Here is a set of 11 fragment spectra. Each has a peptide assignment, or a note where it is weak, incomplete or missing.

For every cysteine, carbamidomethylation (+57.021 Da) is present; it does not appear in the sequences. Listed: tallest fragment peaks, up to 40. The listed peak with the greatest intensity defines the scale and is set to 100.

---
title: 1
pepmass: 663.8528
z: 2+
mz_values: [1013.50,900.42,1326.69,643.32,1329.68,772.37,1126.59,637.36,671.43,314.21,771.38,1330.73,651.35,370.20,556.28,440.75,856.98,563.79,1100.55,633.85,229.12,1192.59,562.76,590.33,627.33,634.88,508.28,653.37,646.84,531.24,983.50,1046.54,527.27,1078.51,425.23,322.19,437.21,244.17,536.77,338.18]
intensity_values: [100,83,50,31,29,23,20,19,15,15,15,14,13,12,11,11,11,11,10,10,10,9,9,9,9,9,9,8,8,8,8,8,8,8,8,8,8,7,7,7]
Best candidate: TVIIEQSWGS(-h2o)PK (good)
Interpreted peaks: [(244.17, "y2"), (314.21, "b3"), (370.20, "y4"), (556.28, "y5"), (563.79, "y10^2"), (643.32, "y6"), (771.38, "y7"), (900.42, "y8"), (1013.50, "y9"), (1126.59, "y10")]

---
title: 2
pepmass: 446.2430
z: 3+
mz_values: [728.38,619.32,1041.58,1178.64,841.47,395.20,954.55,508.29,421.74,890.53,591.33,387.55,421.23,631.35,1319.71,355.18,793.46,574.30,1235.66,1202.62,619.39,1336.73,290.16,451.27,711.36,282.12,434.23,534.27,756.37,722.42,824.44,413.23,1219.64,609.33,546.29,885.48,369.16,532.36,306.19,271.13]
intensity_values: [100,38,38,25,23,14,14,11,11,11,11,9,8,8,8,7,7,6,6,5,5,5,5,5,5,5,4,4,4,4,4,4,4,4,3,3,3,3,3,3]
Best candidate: TGHSLLHT(-h2o)LYGR (good)
Interpreted peaks: [(282.12, "GHS internal"), (395.20, "y3"), (421.23, "y7^2"), (451.27, "HSLL internal"), (508.29, "y4"), (574.30, "y5-17"), (591.33, "y5"), (609.33, "b6"), (711.36, "y6-17"), (728.38, "y6"), (824.44, "y7-17"), (841.47, "y7"), (954.55, "y8"), (1041.58, "y9"), (1178.64, "y10"), (1235.66, "y11")]

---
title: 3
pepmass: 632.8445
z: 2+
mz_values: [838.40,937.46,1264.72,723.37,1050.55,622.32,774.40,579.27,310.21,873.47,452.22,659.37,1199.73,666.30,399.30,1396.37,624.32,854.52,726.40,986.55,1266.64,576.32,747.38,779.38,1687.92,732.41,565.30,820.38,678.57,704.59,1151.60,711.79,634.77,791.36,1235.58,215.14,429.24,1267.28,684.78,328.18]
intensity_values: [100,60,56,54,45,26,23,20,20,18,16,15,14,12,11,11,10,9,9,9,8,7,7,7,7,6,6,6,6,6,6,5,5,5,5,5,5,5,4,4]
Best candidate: LTIVDTGIGM(ox)TK (tentative) or LTLVDTGIGM(ox)TK (tentative)
Interpreted peaks for the first candidate: [(215.14, "b2"), (310.21, "b3-18"), (429.24, "TIVD internal"), (452.22, "y4"), (565.30, "y5"), (622.32, "y6"), (659.37, "y7-64"), (723.37, "y7"), (774.40, "y8-64"), (820.38, "y8-18"), (838.40, "y8"), (873.47, "y9-64"), (937.46, "y9"), (986.55, "y10-64"), (1050.55, "y10"), (1151.60, "y11")]

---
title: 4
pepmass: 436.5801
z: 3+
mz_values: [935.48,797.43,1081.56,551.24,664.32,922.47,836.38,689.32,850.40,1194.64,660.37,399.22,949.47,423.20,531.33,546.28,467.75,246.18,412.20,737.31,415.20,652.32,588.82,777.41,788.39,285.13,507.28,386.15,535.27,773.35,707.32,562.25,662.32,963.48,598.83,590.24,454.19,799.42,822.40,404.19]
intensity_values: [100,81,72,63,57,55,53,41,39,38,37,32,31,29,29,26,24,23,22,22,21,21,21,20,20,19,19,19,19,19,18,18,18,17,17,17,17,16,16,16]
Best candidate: LLFHHEWVVK (firm)
Interpreted peaks: [(246.18, "y2"), (399.22, "y6^2"), (415.20, "EWV internal"), (467.75, "y7^2"), (531.33, "y4"), (535.27, "LFHH internal"), (551.24, "FHHE internal"), (588.82, "y9-18^2"), (590.24, "HHEW internal"), (660.37, "y5"), (777.41, "b6"), (797.43, "y6"), (935.48, "a7"), (963.48, "b7"), (1081.56, "y8"), (1194.64, "y9")]

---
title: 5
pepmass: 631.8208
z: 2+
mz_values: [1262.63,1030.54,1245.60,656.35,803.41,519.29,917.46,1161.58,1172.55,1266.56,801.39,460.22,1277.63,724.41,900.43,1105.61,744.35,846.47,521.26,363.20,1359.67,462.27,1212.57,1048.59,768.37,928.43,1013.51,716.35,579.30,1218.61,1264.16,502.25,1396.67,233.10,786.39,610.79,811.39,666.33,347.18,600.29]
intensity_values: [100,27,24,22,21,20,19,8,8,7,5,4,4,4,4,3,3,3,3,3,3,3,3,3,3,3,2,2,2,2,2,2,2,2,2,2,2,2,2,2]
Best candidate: TMLNFHGVSTR (firm)
Interpreted peaks: [(233.10, "b2"), (363.20, "y3"), (460.22, "b4"), (462.27, "y4"), (519.29, "y5"), (656.35, "y6"), (716.35, "a6"), (744.35, "b6"), (786.39, "y7-17"), (803.41, "y7"), (900.43, "b8"), (917.46, "y8"), (1013.51, "y9-17"), (1030.54, "y9"), (1161.58, "y10"), (1262.63, "p")]

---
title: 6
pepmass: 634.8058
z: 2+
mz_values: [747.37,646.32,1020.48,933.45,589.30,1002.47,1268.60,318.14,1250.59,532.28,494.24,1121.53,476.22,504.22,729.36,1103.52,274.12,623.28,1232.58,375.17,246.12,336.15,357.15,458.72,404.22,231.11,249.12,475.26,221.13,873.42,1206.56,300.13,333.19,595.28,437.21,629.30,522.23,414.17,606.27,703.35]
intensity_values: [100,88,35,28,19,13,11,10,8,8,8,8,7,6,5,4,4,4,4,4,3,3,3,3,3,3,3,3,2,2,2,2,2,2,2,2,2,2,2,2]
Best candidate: FTSWTGGGAAASR (firm)
Interpreted peaks: [(221.13, "a2"), (231.11, "b2-18"), (246.12, "SW-28 internal"), (249.12, "b2"), (274.12, "SW internal"), (318.14, "b3-18"), (333.19, "y3"), (336.15, "b3"), (357.15, "TSW-18 internal"), (375.17, "TSW internal"), (404.22, "y4"), (458.72, "y10-17^2"), (475.26, "y5"), (494.24, "a4"), (504.22, "b4-18"), (522.23, "b4"), (532.28, "y6"), (589.30, "y7"), (595.28, "a5"), (623.28, "b5"), (629.30, "y8-17"), (646.32, "y8"), (729.36, "y9-18"), (747.37, "y9"), (933.45, "y10"), (1002.47, "y11-18"), (1020.48, "y11"), (1103.52, "y12-18"), (1121.53, "y12"), (1268.60, "p")]

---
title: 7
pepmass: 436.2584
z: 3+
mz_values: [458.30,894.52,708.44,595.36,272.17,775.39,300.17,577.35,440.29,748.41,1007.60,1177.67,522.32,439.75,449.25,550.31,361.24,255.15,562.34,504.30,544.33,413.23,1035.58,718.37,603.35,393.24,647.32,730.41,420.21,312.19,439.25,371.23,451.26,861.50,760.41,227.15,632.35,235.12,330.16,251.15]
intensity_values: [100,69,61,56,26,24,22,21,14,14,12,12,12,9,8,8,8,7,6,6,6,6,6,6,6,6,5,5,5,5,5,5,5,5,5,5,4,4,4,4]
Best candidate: LWIWLHPTLK (firm)
Interpreted peaks: [(235.12, "HP internal"), (251.15, "LH internal"), (272.17, "a2"), (300.17, "b2"), (312.19, "PTL internal"), (361.24, "y3"), (439.25, "y7-17^2"), (440.29, "y4-18"), (458.30, "y4"), (504.30, "y8^2"), (550.31, "IWLH internal"), (577.35, "y5-18"), (595.36, "y5"), (708.44, "y6"), (894.52, "y7"), (1007.60, "y8")]

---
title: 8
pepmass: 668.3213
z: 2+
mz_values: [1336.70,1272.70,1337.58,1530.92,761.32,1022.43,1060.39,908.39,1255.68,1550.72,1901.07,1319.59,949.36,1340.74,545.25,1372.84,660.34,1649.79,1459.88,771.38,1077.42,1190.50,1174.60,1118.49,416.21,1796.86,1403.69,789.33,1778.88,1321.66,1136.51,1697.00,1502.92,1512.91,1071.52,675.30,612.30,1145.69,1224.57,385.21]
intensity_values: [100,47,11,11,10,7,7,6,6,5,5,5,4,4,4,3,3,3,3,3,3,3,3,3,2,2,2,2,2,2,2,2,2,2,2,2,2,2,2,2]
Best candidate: LSLNFSECHTK (good)
Interpreted peaks: [(385.21, "y3"), (545.25, "y4"), (761.32, "y6"), (908.39, "y7"), (1022.43, "y8"), (1118.49, "y9-17")]

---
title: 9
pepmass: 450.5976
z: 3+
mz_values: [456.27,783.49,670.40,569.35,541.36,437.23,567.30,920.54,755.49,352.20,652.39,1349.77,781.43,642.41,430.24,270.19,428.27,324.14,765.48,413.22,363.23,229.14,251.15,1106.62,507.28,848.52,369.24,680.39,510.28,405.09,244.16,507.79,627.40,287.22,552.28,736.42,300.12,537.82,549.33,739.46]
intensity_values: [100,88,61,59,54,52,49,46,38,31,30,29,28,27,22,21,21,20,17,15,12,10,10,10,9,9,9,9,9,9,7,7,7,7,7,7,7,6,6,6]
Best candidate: RLWLTLHWPK (firm)
Interpreted peaks: [(244.16, "y2"), (251.15, "LH internal"), (270.19, "b2"), (324.14, "HW internal"), (352.20, "TLH internal"), (413.22, "y3-17"), (428.27, "a3"), (430.24, "y3"), (456.27, "b3"), (541.36, "a4"), (567.30, "y4"), (569.35, "b4"), (642.41, "a5"), (652.39, "b5-18"), (670.40, "b5"), (680.39, "y5"), (755.49, "a6"), (765.48, "b6-18"), (781.43, "y6"), (783.49, "b6"), (920.54, "b7"), (1106.62, "b8"), (1349.77, "p")]

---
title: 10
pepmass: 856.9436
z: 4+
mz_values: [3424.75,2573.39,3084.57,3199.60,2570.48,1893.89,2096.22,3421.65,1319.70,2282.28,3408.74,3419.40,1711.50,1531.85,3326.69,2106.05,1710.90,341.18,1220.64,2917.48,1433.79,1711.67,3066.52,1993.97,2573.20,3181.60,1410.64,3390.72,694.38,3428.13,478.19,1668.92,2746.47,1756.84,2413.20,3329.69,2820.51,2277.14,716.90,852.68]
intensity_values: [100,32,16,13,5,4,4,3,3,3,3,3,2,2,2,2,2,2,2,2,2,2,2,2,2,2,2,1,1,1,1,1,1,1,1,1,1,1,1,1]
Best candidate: PKDPANYILHAVLVHSGDNHGGHYVVYLNPK (good)
Interpreted peaks: [(341.18, "b3"), (716.90, "b13^2"), (852.68, "p-17^4"), (1220.64, "b11"), (1319.70, "b12"), (1531.85, "b14"), (1668.92, "b15"), (1756.84, "y16"), (1893.89, "y17"), (2106.05, "y19"), (2413.20, "y22"), (3084.57, "y28"), (3181.60, "b29"), (3199.60, "y29"), (3424.75, "p")]

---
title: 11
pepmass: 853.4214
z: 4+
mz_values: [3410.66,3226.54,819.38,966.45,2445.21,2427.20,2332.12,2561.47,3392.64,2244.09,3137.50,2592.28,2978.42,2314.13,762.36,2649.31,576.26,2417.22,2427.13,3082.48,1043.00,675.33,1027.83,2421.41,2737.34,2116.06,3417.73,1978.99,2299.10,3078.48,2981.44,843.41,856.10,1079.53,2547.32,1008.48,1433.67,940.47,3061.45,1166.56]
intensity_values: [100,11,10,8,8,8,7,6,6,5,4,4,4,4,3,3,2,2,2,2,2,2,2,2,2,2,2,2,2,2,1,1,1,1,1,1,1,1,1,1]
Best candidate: AIFTGHSAVVEDVAW(diox)HLLHESLFGSVADDQK (speculative)
Interpreted peaks: [(576.26, "y5"), (675.33, "y6"), (762.36, "y7"), (819.38, "y8"), (966.45, "y9"), (1043.00, "y18^2"), (1079.53, "y10"), (1166.56, "y11"), (1978.99, "b18"), (2116.06, "b19"), (2299.10, "y20"), (2314.13, "b21-18"), (2332.12, "b21"), (2417.22, "a22"), (2427.20, "b22-18"), (2445.21, "b22"), (2592.28, "b23"), (2649.31, "b24"), (2978.42, "y27"), (3061.45, "y28-18"), (3226.54, "y29"), (3410.66, "p")]

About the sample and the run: Taxonomy: Mus musculus. Proteins were proteolysed with trypsin. Spectra from timsTOF Pro. Fragment m/z values are singly charged equivalents where a charge could be assigned, and as recorded otherwise.